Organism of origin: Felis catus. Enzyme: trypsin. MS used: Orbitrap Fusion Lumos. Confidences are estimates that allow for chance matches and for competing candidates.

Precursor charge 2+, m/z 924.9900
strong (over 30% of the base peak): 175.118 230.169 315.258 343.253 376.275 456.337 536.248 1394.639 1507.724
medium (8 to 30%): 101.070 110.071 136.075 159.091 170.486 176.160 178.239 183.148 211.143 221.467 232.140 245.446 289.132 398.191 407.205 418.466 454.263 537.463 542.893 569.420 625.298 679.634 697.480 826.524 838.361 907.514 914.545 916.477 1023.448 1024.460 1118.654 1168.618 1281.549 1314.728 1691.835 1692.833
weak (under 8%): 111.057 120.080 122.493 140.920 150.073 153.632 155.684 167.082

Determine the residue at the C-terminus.
That is arginine (R).

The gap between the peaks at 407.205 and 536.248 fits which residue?
Difference 129.043, in line with glutamate (E) (residue mass 129.043).

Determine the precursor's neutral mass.
Multiplying (m/z − 1.00728) by 2 gives a neutral mass of 1847.965 Da.

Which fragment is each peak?
| m/z | ion |
|---|---|
| 175.118 | y1 |
| 407.205 | y3 |
| 536.248 | y4 |
| 1023.448 | y8 |
| 343.253 | b1 |
| 456.337 | b2 |
| 569.420 | b3 |
| 697.480 | b4 |
| 826.524 | b5 |
| 289.132 | y2-NH3 |
| 315.258 | a1 |
| 916.477 | precursor-NH3++ |
| 101.070 | imm(Q) |
| 159.091 | imm(W) |
| 230.169 | tag ion |
| 1024.460 | y8 isotope |

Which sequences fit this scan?
1. [+229.1629]-LLIQESVWDETMR | 99%